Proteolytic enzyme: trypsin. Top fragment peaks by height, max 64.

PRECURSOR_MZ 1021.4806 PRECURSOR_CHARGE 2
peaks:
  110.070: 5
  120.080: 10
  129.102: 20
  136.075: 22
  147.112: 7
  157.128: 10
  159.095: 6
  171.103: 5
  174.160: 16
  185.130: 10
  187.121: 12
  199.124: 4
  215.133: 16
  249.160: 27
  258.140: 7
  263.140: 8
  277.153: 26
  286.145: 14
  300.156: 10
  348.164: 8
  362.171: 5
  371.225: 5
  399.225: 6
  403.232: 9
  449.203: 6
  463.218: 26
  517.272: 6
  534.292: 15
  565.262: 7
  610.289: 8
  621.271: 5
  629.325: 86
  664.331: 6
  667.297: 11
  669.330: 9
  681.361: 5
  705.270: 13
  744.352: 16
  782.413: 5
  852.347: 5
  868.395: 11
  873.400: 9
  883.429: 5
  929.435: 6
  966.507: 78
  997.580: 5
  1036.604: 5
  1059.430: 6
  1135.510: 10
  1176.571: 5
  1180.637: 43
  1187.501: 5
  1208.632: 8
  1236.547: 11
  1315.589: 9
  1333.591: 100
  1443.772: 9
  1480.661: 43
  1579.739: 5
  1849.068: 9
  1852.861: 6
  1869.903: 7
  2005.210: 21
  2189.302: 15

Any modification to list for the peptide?
No, there is none to report.

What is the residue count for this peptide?
It has 18 residues.

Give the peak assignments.
147.11 y1 +K, 403.23 y4 +GAQ, 629.33 y6 +PE, 744.35 y7 +D, 873.40 y8 +E, 1135.51 y10 +DF, 1236.55 y11 +T, 1333.59 y12 +P, 667.30 y12(2+), 1480.66 y13 +F, 1579.74 y14 +V, 277.15 b2 +YL, 463.22 b4 +AD, 129.10 y1-H2O, 258.14 y2-NH3, 1315.59 y12-H2O, 249.16 a2, 185.13 int LA, 300.16 int LAD, 362.17 int DVF, 399.23 int LADV, 705.27 int PTDFED, 120.08 imm(F), 136.08 imm(Y)

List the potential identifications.
YLADVFPTDFEDPEGAQK
Certainty: highly likely
Could also be: none found

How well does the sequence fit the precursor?
The calculated m/z is 1021.4731, so the error is +7.3 ppm.

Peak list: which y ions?
y1, y4, y6, y7, y8, y10, y11, y12, y13 and y14.

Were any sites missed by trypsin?
No missed sites.

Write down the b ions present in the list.
b2 and b4.